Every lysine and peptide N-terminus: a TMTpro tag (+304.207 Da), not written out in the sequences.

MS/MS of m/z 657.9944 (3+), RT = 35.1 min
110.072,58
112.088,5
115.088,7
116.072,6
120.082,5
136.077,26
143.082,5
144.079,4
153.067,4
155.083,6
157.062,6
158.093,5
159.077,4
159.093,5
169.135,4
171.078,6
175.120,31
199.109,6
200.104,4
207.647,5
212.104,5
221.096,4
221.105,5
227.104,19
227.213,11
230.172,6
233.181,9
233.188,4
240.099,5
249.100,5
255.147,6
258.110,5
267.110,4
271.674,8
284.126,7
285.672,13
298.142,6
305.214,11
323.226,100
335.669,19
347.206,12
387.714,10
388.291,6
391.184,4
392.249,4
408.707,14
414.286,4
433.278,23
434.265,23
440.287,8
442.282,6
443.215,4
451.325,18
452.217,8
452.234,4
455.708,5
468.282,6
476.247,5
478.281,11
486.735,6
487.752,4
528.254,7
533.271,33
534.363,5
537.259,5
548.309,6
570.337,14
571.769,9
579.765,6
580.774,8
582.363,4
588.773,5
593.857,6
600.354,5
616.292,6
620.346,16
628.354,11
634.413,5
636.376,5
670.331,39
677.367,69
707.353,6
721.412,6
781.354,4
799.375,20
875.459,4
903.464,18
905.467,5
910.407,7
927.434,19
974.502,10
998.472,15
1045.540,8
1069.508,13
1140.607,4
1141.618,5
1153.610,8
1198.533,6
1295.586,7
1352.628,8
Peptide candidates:
1) EWGPEAAQEHGEATR | confident, 99%
Modifications: only the fixed ones
Chemical formula: C78[13C]7H127N23[15N]2O29
Calculated mass: 1970.9407 Da
Mass error: +10.5 ppm
Share of listed intensity explained: 50%
Cleavages seen: 12 of 14
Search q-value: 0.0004
Source protein: non-specific serine/threonine protein kinase (Lmtk3, A0A3B2WCD2)
Species: Mus musculus
Residues whose order the peaks leave open: P4-E5, A13-T14
Fragment matches: 677.367: b3+ | 110.072: H immonium | 670.331: y6+ | 533.271: y5+ | 175.120: y1+ | 434.265: b1+ | 799.375: y7+ | 227.104: int. PE | 335.669: y6++ | 927.434: y8+ | 903.464: b5+ | 620.346: b2+ | 998.472: y9+ | 1069.508: y10+ | 347.206: y3+ | 305.214: cleaved tag | 974.502: b6+ | 1045.540: b7+ | 1352.628: y13+ | 284.126: int. GPE | 910.407: y8-NH3+ | 115.088: int. AA-CO | 155.083: int. GP | 199.109: int. PE-CO | 298.142: int. PEA | 249.100: int. EH-H2O | 455.708: y8-NH3++ | 159.093: W immonium | 258.110: int. QE | 240.099: int. QE-H2O | 143.082: int. AA | 476.247: y4+ | 112.088: R-NH3 immonium | 158.093: y1-NH3+ | 200.104: int. AQ | 391.184: y7-H2O++ | 875.459: a5+ | 267.110: int. EH

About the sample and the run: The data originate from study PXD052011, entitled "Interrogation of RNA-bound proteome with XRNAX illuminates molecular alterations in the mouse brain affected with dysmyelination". organism=Mus musculus. Sample conditions: material: whole brain. Proteolytic enzyme: trypsin. Acquisition: HCD on Q Exactive HF-X.